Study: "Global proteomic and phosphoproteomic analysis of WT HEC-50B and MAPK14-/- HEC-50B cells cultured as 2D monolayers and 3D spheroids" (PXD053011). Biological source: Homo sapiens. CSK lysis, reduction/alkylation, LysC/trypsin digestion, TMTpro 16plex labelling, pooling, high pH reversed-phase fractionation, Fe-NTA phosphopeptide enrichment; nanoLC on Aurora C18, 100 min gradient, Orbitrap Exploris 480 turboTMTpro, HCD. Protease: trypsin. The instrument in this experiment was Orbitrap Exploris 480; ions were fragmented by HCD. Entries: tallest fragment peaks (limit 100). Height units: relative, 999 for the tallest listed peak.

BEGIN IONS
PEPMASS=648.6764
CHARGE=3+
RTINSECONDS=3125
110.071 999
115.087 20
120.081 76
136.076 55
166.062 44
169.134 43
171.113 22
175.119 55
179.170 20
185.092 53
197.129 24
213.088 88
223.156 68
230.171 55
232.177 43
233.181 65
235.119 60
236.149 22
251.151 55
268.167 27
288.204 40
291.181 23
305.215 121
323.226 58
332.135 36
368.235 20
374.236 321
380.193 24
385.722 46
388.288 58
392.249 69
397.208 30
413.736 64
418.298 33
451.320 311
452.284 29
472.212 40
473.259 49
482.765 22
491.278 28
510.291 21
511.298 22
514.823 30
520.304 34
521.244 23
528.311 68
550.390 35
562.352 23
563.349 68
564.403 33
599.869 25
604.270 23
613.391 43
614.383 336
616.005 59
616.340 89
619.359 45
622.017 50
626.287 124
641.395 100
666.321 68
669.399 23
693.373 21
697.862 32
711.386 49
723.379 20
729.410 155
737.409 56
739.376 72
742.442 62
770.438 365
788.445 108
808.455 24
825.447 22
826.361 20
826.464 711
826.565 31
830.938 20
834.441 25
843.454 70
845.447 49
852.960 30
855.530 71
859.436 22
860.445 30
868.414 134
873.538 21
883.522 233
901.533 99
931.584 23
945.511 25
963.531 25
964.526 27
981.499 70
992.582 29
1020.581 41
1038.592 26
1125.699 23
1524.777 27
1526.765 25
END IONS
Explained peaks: 110.071 -> imm(H), 136.076 -> imm(Y), 171.113 -> internal GL, 185.092 -> internal PD-CO, 213.088 -> internal PD, 223.156 -> internal LH-CO, 235.119 -> internal HP, 251.151 -> internal LH, 268.167 -> internal PGL, 305.215 -> cleaved tag, 380.193 -> internal ELH, 397.208 -> internal PGLE, 413.736 -> y4(2+), 451.320 -> y1, 472.212 -> b1, 473.259 -> y5-H2O(2+), 510.291 -> internal PGLEL, 528.311 -> b3-H3PO4, 614.383 -> y2, 626.287 -> b3, 641.395 -> b4-H3PO4, 729.410 -> y3, 739.376 -> b4, 770.438 -> b5-H3PO4, 808.455 -> y4-H2O, 826.464 -> y4, 868.414 -> b5, 883.522 -> b6-H3PO4, 945.511 -> y5-H2O, 963.531 -> y5, 964.526 -> y5 M+1, 981.499 -> b6, 1020.581 -> b7-H3PO4
Assignment: [TMTpro]-S[Phospho]PGLELHPDYK[TMTpro] (prob. 99%)
Modifications: a TMTpro tag on the N-terminus, phosphorylation on S1 and a TMTpro tag on K11; Formula: C73[13C]14H137N16[15N]4O27P; Theoretical neutral mass: 1943.0051 Da; Intensity explained: 61%; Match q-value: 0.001; Protein: Deoxynucleoside triphosphate triphosphohydrolase SAMHD1 (SAMHD1, Q9Y3Z3); Taxon: Homo sapiens; Observed mass: 1943.007 Da; Specificity: one end was not made by the enzyme; Stretches of unproven order: P2-G3